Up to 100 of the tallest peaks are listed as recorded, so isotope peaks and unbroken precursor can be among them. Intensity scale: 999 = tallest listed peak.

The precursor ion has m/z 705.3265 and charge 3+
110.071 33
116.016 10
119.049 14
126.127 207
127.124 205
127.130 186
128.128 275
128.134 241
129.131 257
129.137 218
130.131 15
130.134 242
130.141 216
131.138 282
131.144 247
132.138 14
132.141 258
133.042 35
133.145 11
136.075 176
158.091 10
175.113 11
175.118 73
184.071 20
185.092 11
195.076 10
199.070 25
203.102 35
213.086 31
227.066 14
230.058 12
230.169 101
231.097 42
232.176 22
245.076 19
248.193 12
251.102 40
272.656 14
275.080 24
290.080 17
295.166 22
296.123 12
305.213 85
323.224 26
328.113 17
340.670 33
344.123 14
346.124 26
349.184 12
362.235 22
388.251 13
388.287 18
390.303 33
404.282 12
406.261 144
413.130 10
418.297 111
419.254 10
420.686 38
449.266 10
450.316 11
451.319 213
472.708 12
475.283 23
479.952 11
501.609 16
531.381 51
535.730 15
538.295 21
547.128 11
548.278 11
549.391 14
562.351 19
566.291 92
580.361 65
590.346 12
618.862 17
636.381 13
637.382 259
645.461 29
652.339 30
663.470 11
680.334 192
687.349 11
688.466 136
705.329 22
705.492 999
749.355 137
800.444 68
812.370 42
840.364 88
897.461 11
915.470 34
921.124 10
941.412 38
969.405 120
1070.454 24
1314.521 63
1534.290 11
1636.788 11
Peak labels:
- y1, 451.319
- y2, 580.361
- y3, 637.382
- y4, 800.444
- y5, 915.470
- b1, 406.261
- b2, 566.291
- b3, 680.334
- b4, 840.364
- b5, 969.405
- b6, 1070.454
- b8, 1314.521
- y2-H2O, 562.351
- y5-H2O, 897.461
- b2-H2O, 548.278
- a2, 538.295
- a3, 652.339
- a4, 812.370
- a5, 941.412
- precursor(3+), 705.329
- int(ET-CO), 203.102
- int(ET-H2O), 213.086
- int(ED-H2O), 227.066
- int(ET), 231.097
- int(ED), 245.076
- int(C(+57.02)N), 275.080
- int(C(+57.02)E), 290.080
- int(TED-H2O), 328.113
- int(TED), 346.124
- Imm-C(cam), 133.042
- Imm-Y, 136.075
- whole tag, 305.213
- reporter, 126.127
- reporter, 127.124
- reporter, 127.130
- reporter, 128.128
- reporter, 128.134
- reporter, 129.131
- reporter, 129.137
- reporter, 130.131
- reporter, 130.134
- reporter, 130.141
- reporter, 131.138
- reporter, 131.144
- reporter, 132.138
- reporter, 132.141
- reporter, 133.145
Candidate sequences:
1. (+304.21)-TC(+57.02)NC(+57.02)ETEDYGEK(+304.21) (confidence 0.99)
Modifications: a TMTpro tag on the N-terminus, carbamidomethylation on C2, carbamidomethylation on C4 and a TMTpro tag on K12; Error: -0.6 ppm; From protein: Heterogeneous nuclear ribonucleoprotein U (Hnrnpu, Q8VEK3); Organism: Mus musculus; Residues whose order the peaks leave open: none

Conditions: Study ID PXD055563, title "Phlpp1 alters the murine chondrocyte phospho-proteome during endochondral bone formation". In terms of species, the sample is from Mus musculus. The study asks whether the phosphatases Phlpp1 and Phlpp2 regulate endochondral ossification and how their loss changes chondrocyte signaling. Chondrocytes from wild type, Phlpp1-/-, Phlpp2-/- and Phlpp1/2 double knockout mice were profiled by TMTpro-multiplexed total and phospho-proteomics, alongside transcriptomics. The sample: material: chondrocytes; extract: total protein (unenriched); fraction: 12. Digestion: trypsin. MS used: Orbitrap Fusion Lumos.